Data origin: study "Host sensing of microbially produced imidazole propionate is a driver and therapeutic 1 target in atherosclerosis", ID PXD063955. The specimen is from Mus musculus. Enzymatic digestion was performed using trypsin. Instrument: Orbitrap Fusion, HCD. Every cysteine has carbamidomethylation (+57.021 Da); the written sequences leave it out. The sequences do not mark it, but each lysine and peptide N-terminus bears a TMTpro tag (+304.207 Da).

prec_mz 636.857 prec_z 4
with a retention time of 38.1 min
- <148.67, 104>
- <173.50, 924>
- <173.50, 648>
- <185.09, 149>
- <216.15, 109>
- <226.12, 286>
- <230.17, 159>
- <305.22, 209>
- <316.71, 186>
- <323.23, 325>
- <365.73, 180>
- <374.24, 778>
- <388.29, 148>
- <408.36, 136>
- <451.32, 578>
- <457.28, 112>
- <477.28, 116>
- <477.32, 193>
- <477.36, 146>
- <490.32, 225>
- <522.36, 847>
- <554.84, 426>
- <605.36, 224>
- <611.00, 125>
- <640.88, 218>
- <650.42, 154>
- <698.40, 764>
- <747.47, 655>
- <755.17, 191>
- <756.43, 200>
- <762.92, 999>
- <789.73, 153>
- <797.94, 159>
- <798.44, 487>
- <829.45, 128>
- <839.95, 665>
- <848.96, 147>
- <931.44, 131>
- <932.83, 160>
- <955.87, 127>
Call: KQNETADEATTPQAK, probability 0.99
PTMs: only the fixed ones
Formula: C90[13C]21H185N23[15N]6O37
Matched intensity: 62%
Bonds covered: 12 of 14
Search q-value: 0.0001
Protein's organism: Mus musculus
Order not shown by the fragments: K1-N3
Fragment ions:
  226.12 int PQ
  305.22 intact tag
  365.73 y4-NH3^2
  374.24 y4^2
  451.32 y1
  490.32 b3^2
  522.36 y2
  554.84 b4^2
  605.36 b5^2
  640.88 b6^2
  650.42 y3
  698.40 b7^2
  747.47 y4
  762.92 b8^2
  798.44 b9^2
  839.95 b10-H2O^2
  848.96 b10^2